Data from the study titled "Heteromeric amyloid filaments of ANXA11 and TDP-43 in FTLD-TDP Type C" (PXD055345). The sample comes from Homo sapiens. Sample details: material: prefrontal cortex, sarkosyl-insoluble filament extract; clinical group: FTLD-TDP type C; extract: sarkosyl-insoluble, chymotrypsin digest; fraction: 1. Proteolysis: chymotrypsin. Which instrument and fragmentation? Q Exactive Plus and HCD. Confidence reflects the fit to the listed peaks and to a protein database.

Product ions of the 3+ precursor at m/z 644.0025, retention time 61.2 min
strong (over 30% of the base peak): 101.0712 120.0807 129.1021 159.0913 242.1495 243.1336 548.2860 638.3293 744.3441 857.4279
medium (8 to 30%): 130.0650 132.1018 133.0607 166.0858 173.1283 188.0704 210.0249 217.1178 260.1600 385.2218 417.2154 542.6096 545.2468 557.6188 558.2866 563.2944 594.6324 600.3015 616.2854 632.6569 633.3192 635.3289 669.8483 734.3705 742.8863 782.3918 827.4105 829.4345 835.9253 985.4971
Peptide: RLDC(cam)AQLKEKNQWQL
Confidence: 99%
Modified residues: carbamidomethylation on C4; Monoisotopic mass: 1928.9891 Da; Precursor mass error: -1.8 ppm; Cleavages seen: 8 of 14; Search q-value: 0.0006; Protein match: 2',3'-cyclic-nucleotide 3'-phosphodiesterase (CNP, P09543); Position in protein: 155-169; Observed mass: 1928.986 Da
Labelled peaks: 101.0712: immonium Q, 132.1018: y1+, 159.0913: immonium W, 242.1495: y2-H2O+, 243.1336: y2-NH3+, 260.1600: y2+, 385.2218: b3+, 545.2468: b4+, 616.2854: b5+, 638.3293: p-NH3+++, 669.8483: b11-H2O++, 734.3705: b12-NH3++, 742.8863: b12++, 744.3441: b6+, 827.4105: b13-NH3++, 829.4345: a7+, 835.9253: b13++, 857.4279: b7+